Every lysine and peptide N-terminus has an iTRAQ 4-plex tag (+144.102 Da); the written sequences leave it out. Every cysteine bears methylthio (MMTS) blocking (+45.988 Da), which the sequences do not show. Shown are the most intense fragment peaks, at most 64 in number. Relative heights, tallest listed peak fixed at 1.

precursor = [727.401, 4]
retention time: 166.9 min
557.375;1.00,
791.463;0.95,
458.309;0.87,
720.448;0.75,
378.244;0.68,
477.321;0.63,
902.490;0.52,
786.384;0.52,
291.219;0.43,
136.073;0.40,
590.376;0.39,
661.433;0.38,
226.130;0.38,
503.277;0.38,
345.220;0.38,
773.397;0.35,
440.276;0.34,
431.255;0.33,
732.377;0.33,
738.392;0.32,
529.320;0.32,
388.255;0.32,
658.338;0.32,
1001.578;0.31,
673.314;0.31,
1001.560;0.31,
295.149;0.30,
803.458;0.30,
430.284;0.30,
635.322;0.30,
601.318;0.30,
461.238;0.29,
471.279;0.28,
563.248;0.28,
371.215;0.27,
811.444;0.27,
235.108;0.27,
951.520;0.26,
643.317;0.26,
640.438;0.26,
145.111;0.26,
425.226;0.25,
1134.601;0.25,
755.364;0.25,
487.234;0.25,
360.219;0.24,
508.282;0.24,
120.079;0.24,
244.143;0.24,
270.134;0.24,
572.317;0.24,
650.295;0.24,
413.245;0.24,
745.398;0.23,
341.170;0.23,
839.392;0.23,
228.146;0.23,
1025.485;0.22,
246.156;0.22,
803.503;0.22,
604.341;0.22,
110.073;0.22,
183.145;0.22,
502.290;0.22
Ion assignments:
557.375,b4
791.463,b6
458.309,b3
720.448,b5
378.244,y2
477.321,y3
902.490,y14++
291.219,y1
661.433,y5
345.220,b2
461.238,internal-SYPI
563.248,internal-PGASSY
Assignment: ISLVYAPGASSYPIINYEYAIVSK
Match probability: 90%
Modifications: only the fixed ones; Elemental formula: C132[13C]6H212N28[15N]2O38; Share of listed intensity explained: 33%; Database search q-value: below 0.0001; Species: Acidithiobacillus ferrooxidans; Precursor neutral mass: 2905.575 Da; Order not shown by the fragments: I1-S2, P7-S10, S11-Y19, A20-I21

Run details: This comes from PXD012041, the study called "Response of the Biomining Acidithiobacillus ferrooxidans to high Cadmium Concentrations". Sample origin: Acidithiobacillus ferrooxidans ATCC 53993. Sample conditions: strain: ATCC 53993; material: cells; itraq mix: control (114), adapted to 100 mM CdSO4 (115), 60 min shock in 75 mM CdSO4 (116). Peptides were produced with trypsin as the protease. These spectra were measured on TripleTOF 5600.